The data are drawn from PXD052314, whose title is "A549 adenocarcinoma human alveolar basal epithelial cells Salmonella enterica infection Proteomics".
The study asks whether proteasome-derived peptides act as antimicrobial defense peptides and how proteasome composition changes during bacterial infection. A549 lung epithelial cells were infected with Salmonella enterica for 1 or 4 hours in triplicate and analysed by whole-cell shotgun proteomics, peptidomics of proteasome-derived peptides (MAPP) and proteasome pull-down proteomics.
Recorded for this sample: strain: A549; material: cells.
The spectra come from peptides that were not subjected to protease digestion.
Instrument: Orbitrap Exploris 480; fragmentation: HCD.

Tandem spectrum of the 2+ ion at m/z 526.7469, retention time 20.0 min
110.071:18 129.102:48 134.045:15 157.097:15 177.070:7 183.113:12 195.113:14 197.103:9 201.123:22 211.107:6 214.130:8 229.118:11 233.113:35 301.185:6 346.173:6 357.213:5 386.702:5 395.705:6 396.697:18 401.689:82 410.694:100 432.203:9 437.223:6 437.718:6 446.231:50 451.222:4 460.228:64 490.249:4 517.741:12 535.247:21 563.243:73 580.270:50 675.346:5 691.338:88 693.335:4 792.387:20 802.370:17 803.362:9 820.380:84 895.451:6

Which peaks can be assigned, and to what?
134.045 is y1 +D | 233.113 is y2 +V | 490.249 is y4 +KE | 214.130 is b2 +GR | 432.203 is b4 +MS | 563.243 is b5 +M | 691.338 is b6 +K | 346.173 is b6^2+ | 820.380 is b7 +E | 410.694 is b7^2+ | 460.228 is b8^2+ +V | 197.103 is b2-NH3 | 802.370 is b7-H2O | 401.689 is b7-H2O^2+ | 451.222 is b8-H2O^2+ | 535.247 is a5 | 792.387 is a7 | 517.741 is p-H2O^2+ | 201.123 is internal EV-CO | 211.107 is internal EV-H2O | 229.118 is internal EV | 357.213 is internal KEV

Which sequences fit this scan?
GRMSMKEVD (confident)